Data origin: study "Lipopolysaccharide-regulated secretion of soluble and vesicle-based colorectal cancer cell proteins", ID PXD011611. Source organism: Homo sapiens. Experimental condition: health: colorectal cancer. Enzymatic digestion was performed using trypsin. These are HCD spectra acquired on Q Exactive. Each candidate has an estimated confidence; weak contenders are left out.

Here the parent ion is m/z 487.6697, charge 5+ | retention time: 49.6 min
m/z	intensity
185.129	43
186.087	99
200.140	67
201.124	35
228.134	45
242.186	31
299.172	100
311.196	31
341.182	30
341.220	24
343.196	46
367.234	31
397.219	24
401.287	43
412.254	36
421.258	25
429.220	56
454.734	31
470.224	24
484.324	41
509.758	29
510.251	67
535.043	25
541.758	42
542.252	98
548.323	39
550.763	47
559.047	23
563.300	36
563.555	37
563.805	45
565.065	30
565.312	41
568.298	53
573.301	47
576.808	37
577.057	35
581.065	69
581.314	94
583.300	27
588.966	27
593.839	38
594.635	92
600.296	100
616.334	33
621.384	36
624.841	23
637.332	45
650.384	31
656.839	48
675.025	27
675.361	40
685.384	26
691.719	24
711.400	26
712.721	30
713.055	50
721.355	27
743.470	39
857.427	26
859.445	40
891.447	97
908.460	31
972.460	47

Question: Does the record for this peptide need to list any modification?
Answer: Yes. What should be reported: oxidation on M18.

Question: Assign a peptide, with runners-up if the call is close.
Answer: {"IANLLKPDKEIVQDGDHM[Oxidation]IIR": 0.99}

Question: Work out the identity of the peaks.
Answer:
185.129  b(2)+
186.087  int. AN
200.140  int. NL-CO
228.134  int. NL
242.186  int. LK
299.172  b(3)+
311.196  y(5)-CH4SO++
341.182  int. KPD
341.220  int. NLL
343.196  y(5)++
367.234  b(7)-NH3++
397.219  y(7)-CH4SO++
401.287  y(3)+
412.254  b(4)+
429.220  y(7)++
470.224  int. PDKE
484.324  y(4)-CH4SO+
541.758  y(9)-H2O++
542.252  y(9)-NH3++
548.323  y(4)+
550.763  y(9)++
568.298  y(10)-CH4SO++
594.635  y(15)+++
600.296  y(10)++
621.384  y(5)-CH4SO+
624.841  y(11)-CH4SO++
637.332  y(16)+++
656.839  y(11)++
675.025  y(17)+++
675.361  y(17)+++ 13C
685.384  y(5)+
712.721  y(18)+++
713.055  y(18)+++ 13C
721.355  y(12)++
857.427  y(7)+
859.445  y(15)-CH4SO++
891.447  y(15)++
908.460  y(8)-CH4SO+
972.460  y(8)+

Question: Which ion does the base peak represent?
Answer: m/z 299.172 corresponds to b(3)+, i.e. the first 3 residues (IAN), charge 1+.

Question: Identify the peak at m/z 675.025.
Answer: You are looking at y(17)+++ at m/z 675.025, which corresponds to the last 17 residues (LKPDKEIVQDGDHMIIR), charge 3+.